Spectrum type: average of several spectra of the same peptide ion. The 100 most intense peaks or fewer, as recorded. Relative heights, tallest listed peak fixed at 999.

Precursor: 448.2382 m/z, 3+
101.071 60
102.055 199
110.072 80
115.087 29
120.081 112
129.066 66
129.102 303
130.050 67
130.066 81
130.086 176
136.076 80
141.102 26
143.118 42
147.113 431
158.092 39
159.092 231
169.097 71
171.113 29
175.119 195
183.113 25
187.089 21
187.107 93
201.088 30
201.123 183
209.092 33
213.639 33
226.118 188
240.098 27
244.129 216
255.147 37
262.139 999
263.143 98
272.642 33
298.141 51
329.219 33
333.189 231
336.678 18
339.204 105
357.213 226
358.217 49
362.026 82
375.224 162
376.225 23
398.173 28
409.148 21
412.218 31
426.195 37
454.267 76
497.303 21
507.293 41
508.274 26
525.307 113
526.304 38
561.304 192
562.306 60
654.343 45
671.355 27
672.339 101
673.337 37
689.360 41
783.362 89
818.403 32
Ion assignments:
147.113	y1
262.139	y2
375.224	y3
561.304	y4
689.360	y5
818.403	y6
244.129	b2
357.213	b3
454.267	b4
525.307	b5
654.343	b6
129.102	y1-H2O
130.086	y1-NH3
272.642	y4-NH3²⁺
671.355	y5-H2O
672.339	y5-NH3
226.118	b2-H2O
339.204	b3-H2O
507.293	b5-H2O
508.274	b5-NH3
329.219	a3
497.303	a5
141.102	PA-CO internal
169.097	PA internal
201.088	AE internal
298.141	PAE internal
426.195	PAEQ internal
101.071	Imm-Q
102.055	Imm-E
159.092	Imm-W
263.143	y2+i
358.217	b3+i
376.225	y3+i
526.304	b5+i
562.306	y4+i
673.337	y5-NH3+i
Leading candidate: DKIPAEQWLDK
P(correct): 0.99
Chemical formula: C61H95N15O19 | Intensity explained: 72% | Protein match: Protein/nucleic acid deglycase 3 (yajL, Q46948) | Position in protein: 132-142 | Organism: Escherichia coli | Stretches of unproven order: D1-K2

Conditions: Sample organism: Escherichia coli. Fragmentation by HCD.